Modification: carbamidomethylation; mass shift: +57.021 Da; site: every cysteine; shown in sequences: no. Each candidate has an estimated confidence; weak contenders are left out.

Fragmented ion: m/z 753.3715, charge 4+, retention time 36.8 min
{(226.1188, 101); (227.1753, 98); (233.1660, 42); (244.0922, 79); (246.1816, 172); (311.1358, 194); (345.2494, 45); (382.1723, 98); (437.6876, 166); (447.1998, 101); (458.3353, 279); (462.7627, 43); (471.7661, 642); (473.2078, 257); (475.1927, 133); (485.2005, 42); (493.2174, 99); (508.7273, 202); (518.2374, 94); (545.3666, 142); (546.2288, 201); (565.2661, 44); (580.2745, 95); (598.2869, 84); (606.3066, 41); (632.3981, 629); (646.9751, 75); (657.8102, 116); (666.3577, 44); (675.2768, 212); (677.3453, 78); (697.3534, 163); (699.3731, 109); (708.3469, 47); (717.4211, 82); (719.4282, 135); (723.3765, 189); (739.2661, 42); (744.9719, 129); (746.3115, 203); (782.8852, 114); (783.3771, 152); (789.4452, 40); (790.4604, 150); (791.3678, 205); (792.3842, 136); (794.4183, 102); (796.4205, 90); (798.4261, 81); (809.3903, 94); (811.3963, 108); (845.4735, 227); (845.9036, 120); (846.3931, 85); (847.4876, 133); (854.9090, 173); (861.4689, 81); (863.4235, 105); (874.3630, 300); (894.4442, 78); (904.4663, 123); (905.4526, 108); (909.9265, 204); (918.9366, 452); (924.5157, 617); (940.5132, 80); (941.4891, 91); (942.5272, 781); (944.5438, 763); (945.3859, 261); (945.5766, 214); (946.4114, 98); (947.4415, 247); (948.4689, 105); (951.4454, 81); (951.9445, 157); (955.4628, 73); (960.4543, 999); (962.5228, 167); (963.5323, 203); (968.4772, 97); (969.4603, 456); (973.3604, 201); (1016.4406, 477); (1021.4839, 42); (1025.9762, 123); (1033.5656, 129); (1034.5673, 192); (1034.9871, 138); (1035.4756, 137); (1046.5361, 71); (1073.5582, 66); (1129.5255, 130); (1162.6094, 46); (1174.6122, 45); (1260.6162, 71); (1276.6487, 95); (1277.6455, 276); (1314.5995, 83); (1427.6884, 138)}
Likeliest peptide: YSSHAEAQAAINALHGSQT[Dehydrated]M[Oxidation]PGASSSLVVK
Confidence: likely, 70%
Lower-ranked matches: YSSHAEAQAAINALHGS[Dehydrated]QTM[Oxidation]PGASSSLVVK [long shot, 15%]
Species: Homo sapiens; Precursor neutral mass: 3009.457 Da
Fragment assignments (top candidate): {"226.1188": "PGA internal", "246.1816": "y2", "345.2494": "y3", "437.6876": "b8^2+", "447.1998": "a4", "458.3353": "y4", "473.2078": "b9^2+", "475.1927": "b4", "508.7273": "b10^2+", "518.2374": "a5", "545.3666": "y5", "546.2288": "b5", "565.2661": "b11^2+", "632.3981": "y6", "657.8102": "b13^2+", "675.2768": "b6", "719.4282": "y7", "746.3115": "b7", "782.8852": "b15^2+", "783.3771": "y16-H2O^2+", "790.4604": "y8", "792.3842": "y16^2+", "811.3963": "b16^2+", "845.9036": "b17-H2O^2+", "846.3931": "b17-NH3^2+", "847.4876": "y9", "854.9090": "b17^2+", "874.3630": "b8", "909.9265": "b18-H2O^2+", "918.9366": "b18^2+", "941.4891": "y19^2+", "944.5438": "y10", "951.4454": "b19-H2O^2+", "951.9445": "b19-NH3^2+", "955.4628": "b29^3+", "960.4543": "b19^2+", "1016.4406": "b10", "1073.5582": "y11-H2O", "1129.5255": "b11", "1174.6122": "y12", "1314.5995": "b13", "1427.6884": "b14"}

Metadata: The sample material stems from Homo sapiens. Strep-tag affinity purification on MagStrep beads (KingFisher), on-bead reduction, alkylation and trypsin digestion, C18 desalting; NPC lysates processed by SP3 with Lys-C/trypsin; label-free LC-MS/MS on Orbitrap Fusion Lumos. The sample: method: Orbitrap Fusion Lumos, label-free. Proteolysis: trypsin. Fragmentation = HCD.